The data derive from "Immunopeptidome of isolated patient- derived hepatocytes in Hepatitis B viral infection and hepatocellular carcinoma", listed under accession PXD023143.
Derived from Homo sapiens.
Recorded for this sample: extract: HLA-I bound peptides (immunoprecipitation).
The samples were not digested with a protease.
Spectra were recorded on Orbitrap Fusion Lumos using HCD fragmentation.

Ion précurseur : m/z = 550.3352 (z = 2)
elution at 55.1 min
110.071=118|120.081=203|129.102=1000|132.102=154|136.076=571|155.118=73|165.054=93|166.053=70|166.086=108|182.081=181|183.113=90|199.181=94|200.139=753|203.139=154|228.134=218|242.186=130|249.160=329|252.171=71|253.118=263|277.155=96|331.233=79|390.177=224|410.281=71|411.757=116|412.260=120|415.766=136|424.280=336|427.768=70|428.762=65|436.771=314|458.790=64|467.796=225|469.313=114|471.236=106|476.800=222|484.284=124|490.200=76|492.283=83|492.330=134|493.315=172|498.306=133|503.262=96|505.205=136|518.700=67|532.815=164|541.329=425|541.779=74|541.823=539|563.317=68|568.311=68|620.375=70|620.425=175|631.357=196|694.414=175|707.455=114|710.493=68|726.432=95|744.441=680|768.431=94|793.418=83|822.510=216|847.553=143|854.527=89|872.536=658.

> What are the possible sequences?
{"NLKLKLHSF": "very strong, 99%"}

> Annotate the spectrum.
imm. H 110.071 | imm. F 120.081 | y1+ 166.086 | a2+ 200.139 | b2+ 228.134 | internal LK 242.186 | y2+ 253.118 | y3+ 390.177 | b7-NH3++ 415.766 | b7++ 424.280 | y7-H2O++ 427.768 | y7++ 436.771 | b8-H2O++ 458.790 | b8++ 467.796 | b4+ 469.313 | internal LKLH 492.330 | y8++ 493.315 | y4+ 503.262 | prec-H2O++ 541.329 | prec-NH3++ 541.823 | y5+ 631.357 | b6+ 710.493 | y6-H2O+ 726.432 | y6+ 744.441 | b7+ 847.553 | y7-H2O+ 854.527 | y7+ 872.536

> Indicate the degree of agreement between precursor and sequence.
Calculation gives m/z 550.3348, hence an error of +0.8 ppm.